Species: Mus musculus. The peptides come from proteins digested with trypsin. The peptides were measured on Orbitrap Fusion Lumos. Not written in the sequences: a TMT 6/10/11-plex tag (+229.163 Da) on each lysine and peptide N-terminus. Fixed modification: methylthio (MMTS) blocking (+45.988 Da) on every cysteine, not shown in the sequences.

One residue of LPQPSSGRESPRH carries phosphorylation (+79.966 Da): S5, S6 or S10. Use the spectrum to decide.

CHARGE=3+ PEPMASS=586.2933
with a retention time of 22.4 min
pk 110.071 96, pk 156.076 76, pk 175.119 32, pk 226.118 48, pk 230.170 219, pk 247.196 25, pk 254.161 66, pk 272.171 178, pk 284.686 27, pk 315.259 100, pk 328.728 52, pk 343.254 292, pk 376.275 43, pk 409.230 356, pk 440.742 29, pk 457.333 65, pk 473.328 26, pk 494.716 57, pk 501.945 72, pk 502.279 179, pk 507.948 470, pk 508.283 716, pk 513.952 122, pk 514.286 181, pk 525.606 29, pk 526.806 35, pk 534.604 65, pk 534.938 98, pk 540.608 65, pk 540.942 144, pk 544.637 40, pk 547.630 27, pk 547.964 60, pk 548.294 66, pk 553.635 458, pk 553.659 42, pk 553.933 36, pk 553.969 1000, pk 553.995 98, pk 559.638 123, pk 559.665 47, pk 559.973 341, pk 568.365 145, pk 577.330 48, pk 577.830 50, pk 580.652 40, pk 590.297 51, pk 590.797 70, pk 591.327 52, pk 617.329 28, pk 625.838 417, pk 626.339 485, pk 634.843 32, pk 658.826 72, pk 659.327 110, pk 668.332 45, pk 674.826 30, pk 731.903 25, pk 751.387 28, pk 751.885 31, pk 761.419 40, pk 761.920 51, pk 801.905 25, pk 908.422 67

The peptide is LPQPSSGRES(+79.97)PRH, with the modification on S10. Fits S10, not S6: b8²⁺ at 526.806 and b9²⁺ at 591.327. b8²⁺ at 526.806 and b9²⁺ at 591.327 can be explained by S10 but not by S5.

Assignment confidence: 99%
Identified fragments: 156.08 = y1 +H, 409.23 = y3 +PR, 343.25 = b1 +L, 568.37 = b3 +PQ, 526.81 = b8²⁺, 591.33 = b9²⁺ +E, 674.83 = b10²⁺ +S(+79.97), 658.83 = y12-H3PO4²⁺, 625.84 = b10-H3PO4²⁺, 315.26 = a1, 553.64 = prec-H3PO4³⁺, 110.07 = imm(H), 230.17 = cleaved tag, 626.34 = b10-H3PO4²⁺ M+1, 659.33 = y12-H3PO4²⁺ M+1